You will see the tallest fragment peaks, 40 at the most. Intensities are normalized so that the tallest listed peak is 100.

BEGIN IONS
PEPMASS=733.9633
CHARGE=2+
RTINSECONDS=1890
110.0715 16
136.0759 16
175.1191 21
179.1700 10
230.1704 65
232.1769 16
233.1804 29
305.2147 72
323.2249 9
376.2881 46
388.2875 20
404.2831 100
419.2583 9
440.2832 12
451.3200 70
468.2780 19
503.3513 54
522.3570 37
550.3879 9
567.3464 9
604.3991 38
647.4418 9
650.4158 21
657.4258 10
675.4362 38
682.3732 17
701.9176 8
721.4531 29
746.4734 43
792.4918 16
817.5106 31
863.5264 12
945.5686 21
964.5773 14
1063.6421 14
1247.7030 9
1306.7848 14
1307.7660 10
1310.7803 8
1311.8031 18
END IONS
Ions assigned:
  305.21 cleaved tag
  376.29 a1
  404.28 b1
  451.32 y1
  503.35 b2
  522.36 y2
  604.40 b3
  647.44 a4
  650.42 y3
  657.43 b4-18
  675.44 b4
  721.45 y4
  746.47 b5
  792.49 y5
  817.51 b6
  863.53 y6
  945.57 b7
  964.58 y7
  1063.64 y8
Leading candidate: [+304.2071]-VVTAAAQAK[+304.2071]
Chance of being right: 0.99
Alternative assignments: none close
PTMs: a TMTpro tag on the N-terminus and a TMTpro tag on K9
Molecular formula: C53[13C]14H117N13[15N]4O18
Mass error: +0.5 ppm
Share of listed intensity explained: 66%
Cleavages seen: 8 of 8
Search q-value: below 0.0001
Order not fixed by the main ion series: none

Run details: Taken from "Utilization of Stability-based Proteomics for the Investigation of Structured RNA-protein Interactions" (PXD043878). The sample under study is from Homo sapiens. Conditions of this sample: strain: LNCaP; material: nuclear lysate. The sample was digested using trypsin. For these measurements the instrument was Orbitrap Exploris 480 and fragmentation was done by HCD.